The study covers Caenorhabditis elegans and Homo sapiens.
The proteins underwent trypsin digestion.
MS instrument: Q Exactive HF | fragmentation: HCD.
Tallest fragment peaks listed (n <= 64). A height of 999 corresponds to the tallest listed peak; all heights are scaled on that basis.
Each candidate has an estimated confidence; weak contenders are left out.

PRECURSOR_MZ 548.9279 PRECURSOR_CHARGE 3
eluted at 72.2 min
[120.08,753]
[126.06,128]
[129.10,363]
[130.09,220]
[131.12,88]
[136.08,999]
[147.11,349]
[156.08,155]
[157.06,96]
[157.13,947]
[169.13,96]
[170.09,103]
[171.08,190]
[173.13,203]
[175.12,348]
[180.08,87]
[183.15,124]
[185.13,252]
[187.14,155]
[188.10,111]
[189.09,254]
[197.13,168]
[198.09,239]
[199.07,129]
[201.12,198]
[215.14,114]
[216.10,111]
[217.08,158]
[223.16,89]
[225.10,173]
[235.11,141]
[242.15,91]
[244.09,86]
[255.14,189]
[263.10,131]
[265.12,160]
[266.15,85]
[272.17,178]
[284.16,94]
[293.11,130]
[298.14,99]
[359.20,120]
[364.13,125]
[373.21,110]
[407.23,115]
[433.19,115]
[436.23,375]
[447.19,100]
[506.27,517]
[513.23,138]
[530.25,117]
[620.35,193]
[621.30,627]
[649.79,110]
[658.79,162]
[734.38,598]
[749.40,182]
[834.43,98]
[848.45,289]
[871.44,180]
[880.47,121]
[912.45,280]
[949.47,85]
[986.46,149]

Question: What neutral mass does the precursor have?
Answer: Taking the proton mass 1.00728 off the m/z and then multiplying by 3 gives 1643.762 Da.

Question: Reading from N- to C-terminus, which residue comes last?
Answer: Arginine [R].

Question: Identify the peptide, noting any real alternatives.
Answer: {"QSISDQN(deam)HIDFSPR": "95%"}

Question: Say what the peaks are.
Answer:
m/z 120.08: Imm-F
m/z 175.12: y1
m/z 188.10: a2
m/z 198.09: b2-H2O
m/z 199.07: b2-NH3
m/z 216.10: b2
m/z 255.14: y2-NH3
m/z 272.17: y2
m/z 359.20: y3
m/z 436.23: y7^2
m/z 447.19: b8-H2O^2
m/z 506.27: y4
m/z 513.23: b5-H2O
m/z 621.30: y5
m/z 649.79: y11-H2O^2
m/z 658.79: y11^2
m/z 734.38: y6
m/z 871.44: y7
m/z 986.46: y8

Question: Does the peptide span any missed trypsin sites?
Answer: No, none.